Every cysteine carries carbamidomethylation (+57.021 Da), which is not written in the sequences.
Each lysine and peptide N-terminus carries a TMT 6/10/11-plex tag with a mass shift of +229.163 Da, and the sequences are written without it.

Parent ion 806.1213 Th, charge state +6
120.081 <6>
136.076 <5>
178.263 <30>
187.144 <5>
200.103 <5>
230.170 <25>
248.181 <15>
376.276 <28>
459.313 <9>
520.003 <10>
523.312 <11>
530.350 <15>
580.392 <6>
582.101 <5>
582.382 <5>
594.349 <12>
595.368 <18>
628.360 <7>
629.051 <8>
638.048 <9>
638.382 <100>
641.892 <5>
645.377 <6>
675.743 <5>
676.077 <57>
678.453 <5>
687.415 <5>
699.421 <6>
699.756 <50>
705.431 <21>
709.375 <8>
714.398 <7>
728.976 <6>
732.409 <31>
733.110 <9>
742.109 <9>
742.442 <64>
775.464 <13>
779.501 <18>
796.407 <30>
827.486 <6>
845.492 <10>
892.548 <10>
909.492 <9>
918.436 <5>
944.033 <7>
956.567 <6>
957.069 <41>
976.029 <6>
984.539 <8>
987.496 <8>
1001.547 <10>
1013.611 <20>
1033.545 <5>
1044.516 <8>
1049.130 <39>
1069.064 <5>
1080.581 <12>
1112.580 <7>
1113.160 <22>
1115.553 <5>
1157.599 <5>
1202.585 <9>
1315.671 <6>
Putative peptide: KQSKPVTTPEEIAQVATISANGDKDIGNIISDAM[+15.9949]K
Chance of being right: 0.99
Modifications: oxidation on M34
Molecular formula: C196[13C]20H365N48[15N]5O67S
Theoretical neutral mass: 4830.7027 Da
Intensity explained: 72%
Backbone bonds with an ion: 17 of 34
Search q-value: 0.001
Peaks accounted for:
376.276	y(1)
523.312	y(2)
594.349	y(3)
709.375	y(4)
796.407	y(5)
909.492	y(6)
976.029	y(14)^2+
580.392	b(4)^2+
678.453	b(6)^2+
728.976	b(7)^2+
779.501	b(8)^2+
520.003	b(8)^3+
892.548	b(10)^2+
595.368	b(10)^3+
957.069	b(11)^2+
638.382	b(11)^3+
1013.611	b(12)^2+
676.077	b(12)^3+
1049.130	b(13)^2+
699.756	b(13)^3+
1113.160	b(14)^2+
742.442	b(14)^3+
775.464	b(15)^3+
459.313	y(2)-64
530.350	y(3)-64
645.377	y(4)-64
732.409	y(5)-64
845.492	y(6)-64
944.033	y(14)-64^2+
200.103	int(AQ)
230.170	intact tag

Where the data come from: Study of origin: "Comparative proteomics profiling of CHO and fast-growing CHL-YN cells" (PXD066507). Species of origin: Cricetulus griseus. Proteins were proteolysed with trypsin. Acquisition details: instrument Orbitrap Fusion Lumos, fragmentation HCD.